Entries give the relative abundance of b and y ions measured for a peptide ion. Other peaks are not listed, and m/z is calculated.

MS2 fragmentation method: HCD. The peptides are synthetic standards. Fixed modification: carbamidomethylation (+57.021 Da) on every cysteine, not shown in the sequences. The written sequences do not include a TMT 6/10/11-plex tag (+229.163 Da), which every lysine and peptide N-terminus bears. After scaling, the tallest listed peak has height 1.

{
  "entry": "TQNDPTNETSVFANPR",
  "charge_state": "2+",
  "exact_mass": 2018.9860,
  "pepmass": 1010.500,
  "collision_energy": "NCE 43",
  "peak_list": {"175.119": [0.190, "y1"],"272.172": [0.410, "y2"],"331.218": [0.340, "b1"],"386.215": [0.050, "y3"],"457.252": [0.110, "y4"],"459.276": [0.210, "b2"],"573.319": [0.230, "b3"],"604.320": [0.100, "y5"],"688.346": [1.000, "b4"],"703.389": [0.060, "y6"],"785.399": [0.030, "b5"],"790.421": [0.060, "y7"],"886.447": [0.120, "b6"],"891.468": [0.220, "y8"],"1000.490": [0.060, "b7"],"1134.554": [0.040, "y10"],"1230.580": [0.030, "b9"],"1332.654": [0.410, "y12"]}
}

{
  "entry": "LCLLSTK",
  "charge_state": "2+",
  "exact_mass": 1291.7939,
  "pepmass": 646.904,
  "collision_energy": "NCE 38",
  "peak_list": {"343.254": [1.000, "b1"],"376.276": [0.630, "y1"],"477.323": [0.450, "y2"],"503.285": [0.940, "b2"],"564.355": [0.940, "y3"],"616.369": [0.700, "b3"],"677.440": [0.530, "y4"],"729.453": [0.480, "b4"],"790.524": [0.230, "y5"],"816.485": [0.220, "b5"],"917.533": [0.070, "b6"],"950.554": [0.430, "y6"]}
}

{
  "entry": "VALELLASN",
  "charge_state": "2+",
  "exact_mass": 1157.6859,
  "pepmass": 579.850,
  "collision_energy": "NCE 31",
  "peak_list": {"133.061": [0.180, "y1"],"220.093": [0.230, "y2"],"291.130": [0.040, "y3"],"329.239": [0.020, "b1"],"400.276": [0.030, "b2"],"513.360": [0.050, "b3"],"642.402": [0.480, "b4"],"755.486": [1.000, "b5"],"868.570": [0.430, "b6"],"939.608": [0.270, "b7"],"1026.640": [0.020, "b8"]}
}

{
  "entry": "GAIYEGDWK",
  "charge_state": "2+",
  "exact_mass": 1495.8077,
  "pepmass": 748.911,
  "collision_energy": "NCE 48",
  "peak_list": {"287.192": [0.500, "b1"],"358.229": [1.000, "b2"],"376.276": [0.240, "y1"],"471.313": [0.400, "b3"],"562.355": [0.270, "y2"],"634.376": [0.130, "b4"],"677.382": [0.020, "y3"],"734.403": [0.040, "y4"],"763.419": [0.070, "b5"],"820.440": [0.020, "b6"],"863.446": [0.030, "y5"],"935.467": [0.090, "b7"],"1026.509": [0.020, "y6"]}
}